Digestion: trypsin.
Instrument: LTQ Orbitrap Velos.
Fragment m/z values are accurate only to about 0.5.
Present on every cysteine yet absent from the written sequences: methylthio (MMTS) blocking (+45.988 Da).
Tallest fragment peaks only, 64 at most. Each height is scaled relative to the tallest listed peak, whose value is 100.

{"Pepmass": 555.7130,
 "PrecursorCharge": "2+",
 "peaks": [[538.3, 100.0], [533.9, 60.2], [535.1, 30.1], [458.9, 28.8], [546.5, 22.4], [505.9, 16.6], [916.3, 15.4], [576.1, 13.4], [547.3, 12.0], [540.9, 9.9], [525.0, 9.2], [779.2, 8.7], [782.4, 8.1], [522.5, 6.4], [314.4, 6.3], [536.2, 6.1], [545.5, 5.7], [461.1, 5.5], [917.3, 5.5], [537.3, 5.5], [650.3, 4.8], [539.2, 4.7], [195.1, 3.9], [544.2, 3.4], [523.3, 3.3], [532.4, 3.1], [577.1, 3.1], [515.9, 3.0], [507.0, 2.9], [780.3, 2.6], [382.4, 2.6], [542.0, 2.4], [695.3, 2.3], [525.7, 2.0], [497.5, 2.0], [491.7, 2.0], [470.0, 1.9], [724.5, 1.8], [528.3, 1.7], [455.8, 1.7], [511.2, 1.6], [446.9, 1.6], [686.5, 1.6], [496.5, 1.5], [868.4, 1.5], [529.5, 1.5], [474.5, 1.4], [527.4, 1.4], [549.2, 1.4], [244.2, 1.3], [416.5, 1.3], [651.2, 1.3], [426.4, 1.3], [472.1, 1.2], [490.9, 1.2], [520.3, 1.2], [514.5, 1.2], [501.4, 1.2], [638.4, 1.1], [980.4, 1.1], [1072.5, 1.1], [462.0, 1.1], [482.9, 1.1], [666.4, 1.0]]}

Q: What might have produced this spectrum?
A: GHHEDPNCR 0.99

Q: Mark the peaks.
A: 195.1 b2; 458.9 y7++; 461.1 b4; 462.0 b4 isotope; 535.1 y4; 536.2 y4 isotope; 546.5 p-H2O++; 576.1 b5; 577.1 b5 isotope; 650.3 y5; 651.2 y5 isotope; 779.2 y6; 780.3 y6 isotope; 916.3 y7; 917.3 y7 isotope

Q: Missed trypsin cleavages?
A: No.

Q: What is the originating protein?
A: ZP domain-containing protein (BEMITA_LOCUS5886, A0A9P0AB02), residues 107 to 115.

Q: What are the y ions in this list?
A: y4, y5, y6 and y7.

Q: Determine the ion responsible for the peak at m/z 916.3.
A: At m/z 916.3 the ion is y7, which denotes the last 7 residues (HEDPNCR), charge 1+.